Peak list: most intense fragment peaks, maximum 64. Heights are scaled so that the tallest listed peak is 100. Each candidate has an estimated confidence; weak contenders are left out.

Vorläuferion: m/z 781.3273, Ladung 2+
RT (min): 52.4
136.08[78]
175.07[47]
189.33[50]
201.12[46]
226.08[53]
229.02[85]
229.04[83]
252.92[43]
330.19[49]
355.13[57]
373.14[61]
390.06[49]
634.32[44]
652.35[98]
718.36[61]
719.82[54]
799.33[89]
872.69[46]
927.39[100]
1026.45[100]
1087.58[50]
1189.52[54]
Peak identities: 1026.45 (y8) | 927.39 (y7) | 799.33 (y6) | 136.08 (imm Y) | 373.14 (b3) | 355.13 (b3-H2O) | 1189.52 (y9) | 226.08 (b2-H2O)
Best match: ENEYVQDEFTC(cam)K
Posterior probability: 0.90
Modifications: carbamidomethylation on C11; Molecular formula: C66H96N16O26S; Theoretical neutral mass: 1560.6402 Da; Share of listed intensity explained: 42%; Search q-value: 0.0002; Species: Homo sapiens; Stretches of unproven order: E1-E3, D7-K12

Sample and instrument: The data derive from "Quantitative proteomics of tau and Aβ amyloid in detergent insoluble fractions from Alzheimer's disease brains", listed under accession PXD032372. Origin (species): Homo sapiens. Sample conditions: material: frontal cortex; clinical group: Alzheimer's disease. Digestion of the proteins employed trypsin. Instrument and fragmentation method: Orbitrap Eclipse, HCD.